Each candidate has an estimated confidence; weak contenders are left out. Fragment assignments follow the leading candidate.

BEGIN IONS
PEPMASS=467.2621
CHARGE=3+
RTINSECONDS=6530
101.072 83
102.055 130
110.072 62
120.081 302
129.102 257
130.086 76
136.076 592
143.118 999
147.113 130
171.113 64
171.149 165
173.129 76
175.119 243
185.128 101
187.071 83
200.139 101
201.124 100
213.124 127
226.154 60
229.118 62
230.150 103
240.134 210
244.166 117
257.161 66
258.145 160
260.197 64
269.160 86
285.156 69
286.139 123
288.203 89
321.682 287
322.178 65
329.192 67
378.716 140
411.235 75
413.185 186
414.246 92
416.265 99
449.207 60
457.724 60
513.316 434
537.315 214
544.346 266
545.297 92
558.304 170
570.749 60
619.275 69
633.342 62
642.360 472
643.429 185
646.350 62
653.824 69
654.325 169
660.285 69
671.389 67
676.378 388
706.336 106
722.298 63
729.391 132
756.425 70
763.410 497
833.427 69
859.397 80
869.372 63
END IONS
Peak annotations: no ion series assigned
ID: no reliable match
Measured neutral mass: 1398.764 Da

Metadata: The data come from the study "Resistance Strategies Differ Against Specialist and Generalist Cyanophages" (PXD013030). The sample: organism: Synechococcus; treatment: cyanophage infection. The digestion used trypsin. The mass spectrometer used was Q Exactive, with HCD as the fragmentation method.